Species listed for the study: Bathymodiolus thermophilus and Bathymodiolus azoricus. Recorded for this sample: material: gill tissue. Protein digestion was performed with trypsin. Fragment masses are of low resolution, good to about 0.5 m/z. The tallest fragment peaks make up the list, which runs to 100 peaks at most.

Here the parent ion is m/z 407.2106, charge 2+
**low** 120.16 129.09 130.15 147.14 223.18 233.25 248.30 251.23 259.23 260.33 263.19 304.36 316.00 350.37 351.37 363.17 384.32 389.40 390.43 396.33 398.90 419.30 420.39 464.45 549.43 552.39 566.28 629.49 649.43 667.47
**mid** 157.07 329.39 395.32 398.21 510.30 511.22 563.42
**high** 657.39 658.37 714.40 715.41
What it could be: {"VGFDFTK": 0.99}
Modifications: none | Calculated mass: 812.4069 Da | Mass error: -0.3 ppm | Cleavages seen: 6 of 6 | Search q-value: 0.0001 | Order taken from the database: none
Peak identities:
immonium F: 120.16
y1: 147.14
b2: 157.07
y2: 248.30
b3: 304.36
y5++: 329.39
y3: 395.32
y3 isotope: 396.33
prec-H2O++: 398.21
b4: 419.30
b4 isotope: 420.39
y4: 510.30
y4 isotope: 511.22
b6-H2O: 649.43
y5: 657.39
y5 isotope: 658.37
b6: 667.47
y6: 714.40
y6 isotope: 715.41